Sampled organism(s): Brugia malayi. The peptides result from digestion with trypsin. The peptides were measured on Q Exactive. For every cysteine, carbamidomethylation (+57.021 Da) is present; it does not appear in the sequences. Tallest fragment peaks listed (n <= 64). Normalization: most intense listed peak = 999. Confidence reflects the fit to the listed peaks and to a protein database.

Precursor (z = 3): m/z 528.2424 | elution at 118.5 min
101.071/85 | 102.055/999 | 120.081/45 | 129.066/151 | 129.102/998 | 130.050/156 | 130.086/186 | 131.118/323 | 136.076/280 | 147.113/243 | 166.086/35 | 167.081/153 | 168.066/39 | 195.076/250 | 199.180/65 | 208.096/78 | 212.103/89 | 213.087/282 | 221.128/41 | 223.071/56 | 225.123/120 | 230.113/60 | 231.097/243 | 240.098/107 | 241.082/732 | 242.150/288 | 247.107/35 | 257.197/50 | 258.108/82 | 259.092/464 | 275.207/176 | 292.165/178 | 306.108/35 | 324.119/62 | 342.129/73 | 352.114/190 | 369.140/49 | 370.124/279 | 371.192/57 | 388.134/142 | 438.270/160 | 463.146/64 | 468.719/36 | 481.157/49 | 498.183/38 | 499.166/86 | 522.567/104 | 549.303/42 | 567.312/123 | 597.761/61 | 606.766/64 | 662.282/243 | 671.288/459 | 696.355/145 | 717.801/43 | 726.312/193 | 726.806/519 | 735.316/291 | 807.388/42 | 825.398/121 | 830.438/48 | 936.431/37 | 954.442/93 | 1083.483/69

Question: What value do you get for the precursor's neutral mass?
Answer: First m/z − 1.00728, then × 3: 1581.705 Da.

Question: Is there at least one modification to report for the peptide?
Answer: No.

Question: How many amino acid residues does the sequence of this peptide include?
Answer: Peptide length = 12 residues.

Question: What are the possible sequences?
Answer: {"IQEEEEEEEYKK": "near certain"}

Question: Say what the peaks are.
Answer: imm(E) at 102.055; y1-H2O at 129.102; y11-NH3²⁺ at 726.806; y10²⁺ at 671.288; y11²⁺ at 735.316; b2 at 242.150; imm(Y) at 136.076; internal EEE-H2O at 370.124; y10-H2O²⁺ at 662.282; y1 at 147.113; y11-H2O²⁺ at 726.312; y1-NH3 at 130.086; y2 at 275.207; y3 at 438.270; y5 at 696.355; internal EEE at 388.134; y4 at 567.312; y6 at 825.398; b2-NH3 at 225.123; precursor-NH3³⁺ at 522.567; y7 at 954.442; imm(Q) at 101.071; y8 at 1083.483; y9²⁺ at 606.766; y9-H2O²⁺ at 597.761; b3 at 371.192; y2-H2O at 257.197; y4-H2O at 549.303; y6-H2O at 807.388; y7-H2O at 936.431; y7-H2O²⁺ at 468.719

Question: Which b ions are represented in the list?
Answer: b2 and b3.

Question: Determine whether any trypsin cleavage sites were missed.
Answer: Count: 1. Location: after K11.